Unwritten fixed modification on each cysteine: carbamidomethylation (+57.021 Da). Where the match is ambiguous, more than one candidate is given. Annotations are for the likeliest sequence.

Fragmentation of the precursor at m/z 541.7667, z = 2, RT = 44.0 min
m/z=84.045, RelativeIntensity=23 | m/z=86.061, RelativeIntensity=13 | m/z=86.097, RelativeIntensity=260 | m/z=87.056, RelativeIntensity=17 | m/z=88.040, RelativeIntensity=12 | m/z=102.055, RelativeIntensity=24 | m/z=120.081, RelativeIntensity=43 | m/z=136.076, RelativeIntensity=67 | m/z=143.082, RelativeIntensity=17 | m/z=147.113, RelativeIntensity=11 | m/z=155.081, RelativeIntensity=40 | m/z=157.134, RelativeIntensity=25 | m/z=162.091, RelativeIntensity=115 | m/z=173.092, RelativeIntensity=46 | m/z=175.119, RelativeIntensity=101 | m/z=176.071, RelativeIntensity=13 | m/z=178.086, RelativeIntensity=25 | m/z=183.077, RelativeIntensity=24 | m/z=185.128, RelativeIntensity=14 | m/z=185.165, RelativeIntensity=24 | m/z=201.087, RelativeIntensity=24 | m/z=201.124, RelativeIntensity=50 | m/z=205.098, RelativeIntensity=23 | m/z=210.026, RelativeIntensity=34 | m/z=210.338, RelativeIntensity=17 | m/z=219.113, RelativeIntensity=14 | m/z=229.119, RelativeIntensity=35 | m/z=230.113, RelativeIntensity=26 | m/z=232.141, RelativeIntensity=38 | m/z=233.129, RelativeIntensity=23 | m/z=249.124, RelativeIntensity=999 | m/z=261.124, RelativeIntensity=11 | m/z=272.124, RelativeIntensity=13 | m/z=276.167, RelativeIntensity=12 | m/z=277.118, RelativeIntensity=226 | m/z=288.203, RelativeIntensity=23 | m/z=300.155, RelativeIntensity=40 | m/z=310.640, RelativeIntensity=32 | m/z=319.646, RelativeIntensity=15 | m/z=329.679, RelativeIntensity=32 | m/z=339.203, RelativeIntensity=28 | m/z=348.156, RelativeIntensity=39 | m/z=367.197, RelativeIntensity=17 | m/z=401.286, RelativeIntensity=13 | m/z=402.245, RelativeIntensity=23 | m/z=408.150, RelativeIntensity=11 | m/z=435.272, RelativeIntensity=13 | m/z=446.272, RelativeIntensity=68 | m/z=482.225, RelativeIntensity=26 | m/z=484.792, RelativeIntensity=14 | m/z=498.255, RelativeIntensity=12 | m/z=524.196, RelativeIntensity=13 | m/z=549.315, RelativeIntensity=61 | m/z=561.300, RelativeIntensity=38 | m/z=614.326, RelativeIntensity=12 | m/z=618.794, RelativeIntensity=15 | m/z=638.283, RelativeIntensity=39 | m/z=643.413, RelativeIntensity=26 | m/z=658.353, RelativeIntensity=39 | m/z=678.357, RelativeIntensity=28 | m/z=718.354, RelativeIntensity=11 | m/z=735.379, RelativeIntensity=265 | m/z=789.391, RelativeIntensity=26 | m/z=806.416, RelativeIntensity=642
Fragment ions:
- immonium E-H2O, 84.045
- a1, 86.061
- immonium L/I, 86.097
- immonium N, 87.056
- immonium E, 102.055
- immonium F, 120.081
- immonium Y, 136.076
- y1, 175.119
- a2, 249.124
- b2, 277.118
- y2, 288.203
- b3, 348.156
- y3, 435.272
- y4, 549.315
- y5, 678.357
- y6-NH3, 718.354
- y6, 735.379
- y7-NH3, 789.391
- y7, 806.416
Peptide matches:
- [Delta:H(2)C(2)]-SYAGENFLR, 0.55

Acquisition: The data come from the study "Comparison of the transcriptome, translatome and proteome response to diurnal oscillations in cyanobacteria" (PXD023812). The sample was prepared from Synechocystis sp. PCC 6803 substr. GT-I. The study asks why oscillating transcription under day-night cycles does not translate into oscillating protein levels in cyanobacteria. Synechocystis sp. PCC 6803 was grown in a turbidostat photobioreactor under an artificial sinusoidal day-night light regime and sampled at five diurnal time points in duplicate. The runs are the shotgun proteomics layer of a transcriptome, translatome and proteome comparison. Bead-beating lysis in 8 M urea/TEAB, DTT/CAA reduction-alkylation, Lys-C then trypsin digestion, C18 Sep-Pak cleanup; nanoLC on 50 cm C18 column, 90 min gradient, Q Exactive HF data-dependent Top 8 acquisition. The protease used was trypsin. Instrument = Q Exactive HF; fragmentation = HCD.